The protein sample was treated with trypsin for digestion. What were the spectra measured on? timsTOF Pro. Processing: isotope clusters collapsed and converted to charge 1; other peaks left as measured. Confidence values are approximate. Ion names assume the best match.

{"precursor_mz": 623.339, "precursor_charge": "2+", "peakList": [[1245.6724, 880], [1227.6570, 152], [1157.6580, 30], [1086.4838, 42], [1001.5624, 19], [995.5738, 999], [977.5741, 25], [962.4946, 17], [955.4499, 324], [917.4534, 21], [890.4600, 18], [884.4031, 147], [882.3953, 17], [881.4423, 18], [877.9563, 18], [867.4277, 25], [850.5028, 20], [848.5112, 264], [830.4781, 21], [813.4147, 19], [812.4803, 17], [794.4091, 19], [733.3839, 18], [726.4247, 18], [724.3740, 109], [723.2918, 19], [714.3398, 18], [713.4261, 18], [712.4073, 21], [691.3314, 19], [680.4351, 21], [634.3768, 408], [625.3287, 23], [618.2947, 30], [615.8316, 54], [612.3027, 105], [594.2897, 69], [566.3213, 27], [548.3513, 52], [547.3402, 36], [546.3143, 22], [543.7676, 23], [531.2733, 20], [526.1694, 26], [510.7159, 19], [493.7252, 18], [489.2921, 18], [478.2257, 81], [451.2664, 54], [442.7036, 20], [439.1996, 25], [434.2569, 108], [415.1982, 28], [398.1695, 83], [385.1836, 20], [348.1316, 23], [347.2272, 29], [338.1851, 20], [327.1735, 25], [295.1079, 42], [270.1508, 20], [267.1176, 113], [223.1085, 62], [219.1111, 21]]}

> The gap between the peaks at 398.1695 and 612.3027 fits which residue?
The step is 214.1332; lysine (K) with hydroxyisobutyrylation has residue mass 214.1317 and matches it.

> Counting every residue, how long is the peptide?
Its length is 10 residues.

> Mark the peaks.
{"y3": 347.2272, "y4": 434.2569, "y5": 547.3402, "y6": 634.3768, "y7": 848.5112, "y8": 995.5738, "b3": 398.1695, "b4": 612.3027, "y8-H2O": 977.5741, "y8-H2O++": 489.2921, "b4-H2O": 594.2897, "b6-H2O": 794.4091, "b7-H2O": 881.4423, "a2": 223.1085, "parent": 1245.6724}

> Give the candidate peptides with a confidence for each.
{"SYFK[hydroxyisobutyryl]SISVTK": "good"}